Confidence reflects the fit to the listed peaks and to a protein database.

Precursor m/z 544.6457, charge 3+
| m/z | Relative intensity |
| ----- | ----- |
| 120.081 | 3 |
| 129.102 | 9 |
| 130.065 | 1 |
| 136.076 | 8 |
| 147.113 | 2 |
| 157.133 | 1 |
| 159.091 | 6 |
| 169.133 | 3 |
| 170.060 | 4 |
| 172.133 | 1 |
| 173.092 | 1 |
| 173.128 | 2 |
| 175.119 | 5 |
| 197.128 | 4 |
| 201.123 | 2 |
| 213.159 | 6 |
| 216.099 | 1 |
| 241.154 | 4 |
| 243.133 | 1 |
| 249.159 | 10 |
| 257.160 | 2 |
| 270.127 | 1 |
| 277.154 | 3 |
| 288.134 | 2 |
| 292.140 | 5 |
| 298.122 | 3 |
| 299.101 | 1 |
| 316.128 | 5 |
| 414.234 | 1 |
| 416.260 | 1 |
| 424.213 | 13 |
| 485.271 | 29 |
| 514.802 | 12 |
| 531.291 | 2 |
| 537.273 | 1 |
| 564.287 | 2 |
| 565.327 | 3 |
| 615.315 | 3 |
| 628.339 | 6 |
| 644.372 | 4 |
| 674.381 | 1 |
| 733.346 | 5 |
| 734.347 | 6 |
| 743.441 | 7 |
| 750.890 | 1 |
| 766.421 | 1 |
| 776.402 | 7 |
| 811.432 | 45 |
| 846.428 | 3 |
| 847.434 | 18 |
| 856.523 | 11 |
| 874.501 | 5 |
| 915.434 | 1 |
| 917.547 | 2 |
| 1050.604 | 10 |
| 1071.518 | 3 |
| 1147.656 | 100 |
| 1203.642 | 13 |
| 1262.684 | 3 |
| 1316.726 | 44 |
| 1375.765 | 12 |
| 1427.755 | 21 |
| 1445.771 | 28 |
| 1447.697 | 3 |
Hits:
1) AGKLDPH[Carbamidomethyl]LVLDQLR, 0.90
Chemical formula: C72H122N22O21 | Calculated monoisotopic mass: 1630.9155 Da | Precursor mass error: -0.1 ppm | Bonds covered: 10 of 13 | Observed mass: 1630.915 Da | Order not fixed by the main ion series: A1-K3, Q12-L13
Fragment assignments:
  120.08 b3-H2O^2+
  175.12 y1
  257.16 b3
  414.23 internal-GKLD
  416.26 y3
  485.27 b5
  531.29 y4
  565.33 y9-H2O^2+
  644.37 y5
  743.44 y6
  776.40 b7
  856.52 y7
  1050.60 y8
  1147.66 y9
  1262.68 y10
  1375.77 y11

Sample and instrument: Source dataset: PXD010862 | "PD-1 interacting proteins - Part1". Origin (species): Mus musculus. The sample: material: CD4+ effector T cells; extract: Strep-Tactin affinity purification of PD-1 complexes. Digest: trypsin. The instrument was Orbitrap Fusion Lumos. Peaks come from MaxQuant's processed lists, in which most multiply charged fragments are given as 1+.